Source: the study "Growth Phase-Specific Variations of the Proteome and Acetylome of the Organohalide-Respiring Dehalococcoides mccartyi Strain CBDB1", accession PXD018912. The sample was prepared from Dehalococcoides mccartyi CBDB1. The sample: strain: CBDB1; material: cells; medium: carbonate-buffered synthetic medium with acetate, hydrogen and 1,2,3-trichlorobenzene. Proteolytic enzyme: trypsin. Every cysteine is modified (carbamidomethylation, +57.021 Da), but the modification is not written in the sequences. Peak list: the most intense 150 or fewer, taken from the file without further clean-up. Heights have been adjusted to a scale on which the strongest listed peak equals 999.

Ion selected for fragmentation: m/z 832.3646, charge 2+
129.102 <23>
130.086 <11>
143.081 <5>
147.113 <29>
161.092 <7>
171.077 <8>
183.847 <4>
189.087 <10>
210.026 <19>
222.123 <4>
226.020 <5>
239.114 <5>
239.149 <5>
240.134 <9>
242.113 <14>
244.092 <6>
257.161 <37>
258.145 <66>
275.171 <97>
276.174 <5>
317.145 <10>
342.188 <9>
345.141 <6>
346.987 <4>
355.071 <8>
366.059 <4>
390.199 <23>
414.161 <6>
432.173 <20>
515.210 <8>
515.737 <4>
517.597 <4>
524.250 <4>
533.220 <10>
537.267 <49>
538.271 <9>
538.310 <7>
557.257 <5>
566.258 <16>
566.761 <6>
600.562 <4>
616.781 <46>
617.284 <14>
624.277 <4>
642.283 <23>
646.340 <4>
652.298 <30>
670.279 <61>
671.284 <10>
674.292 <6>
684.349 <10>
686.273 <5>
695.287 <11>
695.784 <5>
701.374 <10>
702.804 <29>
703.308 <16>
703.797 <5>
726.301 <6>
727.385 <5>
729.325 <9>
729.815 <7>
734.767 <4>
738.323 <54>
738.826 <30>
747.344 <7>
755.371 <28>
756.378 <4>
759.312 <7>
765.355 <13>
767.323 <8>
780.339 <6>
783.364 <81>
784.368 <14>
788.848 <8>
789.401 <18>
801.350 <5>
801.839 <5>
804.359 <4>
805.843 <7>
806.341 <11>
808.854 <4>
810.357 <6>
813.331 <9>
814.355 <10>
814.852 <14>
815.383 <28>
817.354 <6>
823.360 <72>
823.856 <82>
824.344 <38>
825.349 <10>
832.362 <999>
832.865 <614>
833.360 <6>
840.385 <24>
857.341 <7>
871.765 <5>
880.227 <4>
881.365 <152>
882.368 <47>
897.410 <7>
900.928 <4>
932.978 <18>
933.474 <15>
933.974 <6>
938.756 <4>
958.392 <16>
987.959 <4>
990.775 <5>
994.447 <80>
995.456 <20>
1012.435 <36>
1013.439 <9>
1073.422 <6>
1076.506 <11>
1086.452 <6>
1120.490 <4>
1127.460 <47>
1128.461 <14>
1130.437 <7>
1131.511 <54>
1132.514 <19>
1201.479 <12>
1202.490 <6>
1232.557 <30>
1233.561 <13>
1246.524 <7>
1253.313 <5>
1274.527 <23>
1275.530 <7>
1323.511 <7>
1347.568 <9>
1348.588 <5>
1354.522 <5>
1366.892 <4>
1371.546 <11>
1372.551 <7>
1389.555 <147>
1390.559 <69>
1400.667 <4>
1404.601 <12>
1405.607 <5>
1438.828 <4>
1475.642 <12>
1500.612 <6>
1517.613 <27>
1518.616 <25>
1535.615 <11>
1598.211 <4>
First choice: STAGDTHLGGDDFDQK
Reliability: confident
Formula: C68H102N20O29; Mass error: +1.5 ppm; Explained intensity: 88%; Backbone bonds with an ion: 15 of 15; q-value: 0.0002; Protein match: Chaperone protein DnaK (dnaK, Q3ZYV1); Position in protein: 220-235; Taxon: Dehalococcoides mccartyi; Precursor neutral mass: 1662.715 Da
Fragment assignments:
832.362 precursor++
832.865 precursor++ 13C
881.365 y8
1389.555 b14
275.171 y2
823.856 precursor-NH3++
783.364 b8
994.447 y9
823.360 precursor-H2O++
1390.559 b14 13C
258.145 y2-NH3
670.279 b7
738.323 y14++
1131.511 y10
537.267 y4
882.368 y8 13C
1127.460 b12
616.781 y11++
824.344 y7
257.161 y2-H2O
1012.435 b11
1232.557 y11
738.826 y14++ 13C
652.298 y5
702.804 y13++
147.113 y1
755.371 a8
1517.613 b15
1518.616 b15 13C
840.385 b9
642.283 a7
129.102 y1-H2O
1274.527 b13
390.199 y3
995.456 y9 13C
432.173 b5
1132.514 y10 13C
566.258 y10++
703.308 y13++ 13C
242.113 b3-H2O
1128.461 b12 13C
784.368 b8 13C
617.284 y11++ 13C
765.355 b8-H2O
1233.561 y11 13C
1404.601 y13
1475.642 y14
130.086 y1-NH3
1371.546 b14-H2O
695.287 b14++
825.349 y7 13C
671.284 b7 13C
533.220 b6
317.145 b4
189.087 b2
1013.439 b11 13C
538.271 y4 13C
729.325 y14-H2O++
515.210 b6-H2O
171.077 b2-H2O
767.323 y6
788.848 y15++
161.092 a2
897.410 b10
729.815 y14-NH3++
759.312 b15++
1372.551 b14-H2O 13C
1275.530 b13 13C
566.761 y10++ 13C
345.141 internal-TAGD
244.092 internal-DQ
674.292 y12++
780.339 y15-NH3++
414.161 b5-H2O
833.360 precursor++ 13C2
557.257 y10-H2O++
239.114 internal-TH
695.784 b14++ 13C
1405.607 y13 13C
276.174 y2 13C
686.273 b14-H2O++
756.378 a8 13C